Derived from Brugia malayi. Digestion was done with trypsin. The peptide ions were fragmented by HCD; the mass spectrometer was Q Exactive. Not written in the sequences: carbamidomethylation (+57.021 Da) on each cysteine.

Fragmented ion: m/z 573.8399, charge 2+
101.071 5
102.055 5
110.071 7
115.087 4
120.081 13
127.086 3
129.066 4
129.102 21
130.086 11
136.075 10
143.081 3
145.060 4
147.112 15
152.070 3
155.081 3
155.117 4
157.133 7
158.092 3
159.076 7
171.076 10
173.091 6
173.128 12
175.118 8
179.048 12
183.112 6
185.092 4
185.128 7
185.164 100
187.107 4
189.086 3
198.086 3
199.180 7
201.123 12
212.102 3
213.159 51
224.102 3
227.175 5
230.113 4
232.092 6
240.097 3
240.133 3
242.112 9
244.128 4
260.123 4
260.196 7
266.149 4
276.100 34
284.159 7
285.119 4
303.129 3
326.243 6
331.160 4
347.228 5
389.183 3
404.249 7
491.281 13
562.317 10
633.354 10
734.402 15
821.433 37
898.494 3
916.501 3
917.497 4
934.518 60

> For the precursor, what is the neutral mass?
It is 1145.665 Da, since (m/z − 1.00728) × 2 gives that value.

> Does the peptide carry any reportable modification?
No.

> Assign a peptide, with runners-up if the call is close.
VILSTAASGSLK (confident)

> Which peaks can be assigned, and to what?
  115.087 AA-28 internal
  129.102 y1-18
  130.086 y1-17
  143.081 AA internal
  145.060 SG internal
  147.112 y1
  155.081 TA-18 internal
  159.076 AS internal
  171.076 ST-18 internal
  173.091 TA internal
  173.128 LS-28 internal
  183.112 LS-18 internal
  185.164 a2
  189.086 ST internal
  199.180 IL-28 internal
  201.123 LS internal
  212.102 AAS-18 internal
  213.159 b2
  227.175 IL internal
  230.113 AAS internal
  232.092 SGS internal
  242.112 STA-18 internal
  244.128 TAA internal
  260.123 STA internal
  260.196 y2
  303.129 ASGS internal
  326.243 b3
  331.160 STAA internal
  347.228 y3
  404.249 y4
  491.281 y5
  562.317 y6
  633.354 y7
  734.402 y8
  821.433 y9
  916.501 y10-18
  917.497 y10-17
  934.518 y10

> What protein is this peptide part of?
S-methyl-5'-thioadenosine phosphorylase (Bm1716, A0A0K0J2R9), residues 81 to 92.

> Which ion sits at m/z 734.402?
The peak at m/z 734.402 is y8: the last 8 residues (TAASGSLK), charge 1+.

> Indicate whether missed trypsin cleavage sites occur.
No, none.